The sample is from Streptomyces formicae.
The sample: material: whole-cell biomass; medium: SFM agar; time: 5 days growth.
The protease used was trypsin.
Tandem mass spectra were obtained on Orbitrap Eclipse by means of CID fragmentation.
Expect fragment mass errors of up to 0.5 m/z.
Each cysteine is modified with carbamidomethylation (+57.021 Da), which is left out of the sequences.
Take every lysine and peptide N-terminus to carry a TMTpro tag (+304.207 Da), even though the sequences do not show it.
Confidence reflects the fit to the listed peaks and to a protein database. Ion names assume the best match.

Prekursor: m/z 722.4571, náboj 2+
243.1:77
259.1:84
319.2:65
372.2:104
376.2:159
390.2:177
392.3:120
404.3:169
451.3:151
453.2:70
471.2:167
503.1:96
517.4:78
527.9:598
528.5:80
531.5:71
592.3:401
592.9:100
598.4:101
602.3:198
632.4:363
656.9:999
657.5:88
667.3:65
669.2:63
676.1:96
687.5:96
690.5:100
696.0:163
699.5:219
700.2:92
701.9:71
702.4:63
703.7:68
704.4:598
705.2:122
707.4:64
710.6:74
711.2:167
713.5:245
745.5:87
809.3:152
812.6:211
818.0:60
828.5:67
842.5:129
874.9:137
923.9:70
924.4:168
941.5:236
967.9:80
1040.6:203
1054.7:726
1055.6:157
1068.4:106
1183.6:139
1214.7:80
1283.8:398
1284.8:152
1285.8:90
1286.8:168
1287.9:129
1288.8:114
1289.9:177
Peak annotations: 451.3 is y1 +K; 598.4 is y2 +F; 699.5 is y3 +T; 812.6 is y4 +L; 1040.6 is y6 +LD; 404.3 is b1 +V; 517.4 is b2 +L; 632.4 is b3 +D; 745.5 is b4 +L; 828.5 is b5-H2O; 376.2 is a1; 713.5 is precursor-H2O++
Candidates, best first:
  VLDLTFK (confidence 0.90)
Mods: only the fixed ones
Formula: C56[13C]14H116N10[15N]4O17
Calculated mass: 1442.8994 Da
Explained intensity: 19%
Bond coverage: 6 of 6